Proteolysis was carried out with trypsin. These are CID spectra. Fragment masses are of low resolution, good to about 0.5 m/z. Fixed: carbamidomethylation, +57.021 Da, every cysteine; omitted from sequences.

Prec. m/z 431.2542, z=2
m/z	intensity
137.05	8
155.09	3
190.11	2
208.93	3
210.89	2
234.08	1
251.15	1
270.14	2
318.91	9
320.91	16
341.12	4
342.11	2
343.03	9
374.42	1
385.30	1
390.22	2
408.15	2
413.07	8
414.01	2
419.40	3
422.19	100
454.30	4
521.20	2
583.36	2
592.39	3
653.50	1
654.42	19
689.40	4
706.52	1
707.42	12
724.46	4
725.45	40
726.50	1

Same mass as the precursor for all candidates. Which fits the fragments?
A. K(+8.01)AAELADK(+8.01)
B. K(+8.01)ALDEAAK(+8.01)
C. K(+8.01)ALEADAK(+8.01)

The answer is A, K(+8.01)AAELADK(+8.01). Matches (b and y ions) = 11 for A, 6 for B and 8 for C.

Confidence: 99%
Identified fragments: 422.19: precursor-H2O^2 | 725.45: y7 | 654.42: y6 | 707.42: b7 | 318.91: y6-H2O^2 | 137.05: y1-H2O | 454.30: y4 | 689.40: b7-H2O | 341.12: y3 | 155.09: y1 | 592.39: b6 | 390.22: b4-H2O | 270.14: y2 | 726.50: y7 iso1